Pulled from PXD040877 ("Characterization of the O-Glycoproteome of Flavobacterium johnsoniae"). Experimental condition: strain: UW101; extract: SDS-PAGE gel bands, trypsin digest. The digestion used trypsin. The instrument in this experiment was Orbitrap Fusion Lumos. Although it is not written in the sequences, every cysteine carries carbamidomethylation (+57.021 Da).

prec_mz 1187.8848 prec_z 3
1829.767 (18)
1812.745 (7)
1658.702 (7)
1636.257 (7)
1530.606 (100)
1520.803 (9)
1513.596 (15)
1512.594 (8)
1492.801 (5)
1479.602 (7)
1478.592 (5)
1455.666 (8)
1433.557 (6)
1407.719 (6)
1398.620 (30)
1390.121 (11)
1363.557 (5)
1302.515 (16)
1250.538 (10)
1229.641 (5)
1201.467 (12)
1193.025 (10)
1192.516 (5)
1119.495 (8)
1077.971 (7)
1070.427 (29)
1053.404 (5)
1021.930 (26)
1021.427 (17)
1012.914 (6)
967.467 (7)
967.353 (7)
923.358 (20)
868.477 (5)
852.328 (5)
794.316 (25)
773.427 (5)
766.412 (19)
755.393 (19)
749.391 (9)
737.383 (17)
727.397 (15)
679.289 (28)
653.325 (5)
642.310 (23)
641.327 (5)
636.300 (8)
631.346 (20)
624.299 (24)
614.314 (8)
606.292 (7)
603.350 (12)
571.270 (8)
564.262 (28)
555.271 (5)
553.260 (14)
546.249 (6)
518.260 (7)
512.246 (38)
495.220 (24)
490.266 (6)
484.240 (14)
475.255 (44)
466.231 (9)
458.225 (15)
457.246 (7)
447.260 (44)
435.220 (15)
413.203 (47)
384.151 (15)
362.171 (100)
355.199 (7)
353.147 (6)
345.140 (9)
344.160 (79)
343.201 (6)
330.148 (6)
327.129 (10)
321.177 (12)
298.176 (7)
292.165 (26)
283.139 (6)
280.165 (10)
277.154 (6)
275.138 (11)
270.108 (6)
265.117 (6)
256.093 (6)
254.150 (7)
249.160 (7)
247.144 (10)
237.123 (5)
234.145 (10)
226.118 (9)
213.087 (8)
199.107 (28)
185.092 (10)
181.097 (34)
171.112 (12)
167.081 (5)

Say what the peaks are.
y2+ = 234.15 | b4-NH3++ = 237.12 | int PDG = 270.11 | b2-NH3+ = 275.14 | int LPS-H2O = 280.17 | b2+ = 292.17 | int LPS = 298.18 | y3+ = 321.18 | int PMT = 330.15 | int PTY-H2O = 344.16 | int DASA = 345.14 | int PTY = 362.17 | int PDGN = 384.15 | int PSID = 413.20 | y4+ = 435.22 | int PTYL = 475.26 | int PSIDA = 484.24 | b4+ = 490.27 | int PDGNK = 512.25 | y5-H2O+ = 546.25 | y5+ = 564.26 | int PSIDAS = 571.27 | b5-NH3+ = 636.30 | b5+ = 653.33 | y6+ = 679.29 | b6-NH3+ = 749.39 | b6+ = 766.41 | y7+ = 794.32 | y8+ = 923.36 | y18-NH3++ = 1012.91 | y18++ = 1021.43 | y18++ M+1 = 1021.93 | y9-NH3+ = 1053.40 | y9+ = 1070.43 | y19++ = 1077.97 | y22++ = 1192.52 | y22++ M+1 = 1193.03 | y10+ = 1201.47 | y11+ = 1302.52 | y26++ = 1398.62 | b13+ = 1407.72 | y12+ = 1433.56 | a14+ = 1492.80 | y13-H2O+ = 1512.59 | y13-H2O+ M+1 = 1513.60 | b14+ = 1520.80 | y13+ = 1530.61 | y14+ = 1658.70 | y16-NH3+ = 1812.75 | y16+ = 1829.77

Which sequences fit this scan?
1) YKPTYLPSIDASALPDGNKPMTMFEDDENSSK	99%

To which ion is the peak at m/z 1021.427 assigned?
The ion at m/z 1021.427 is y18++, corresponding to the last 18 residues (PDGNKPMTMFEDDENSSK), charge 2+.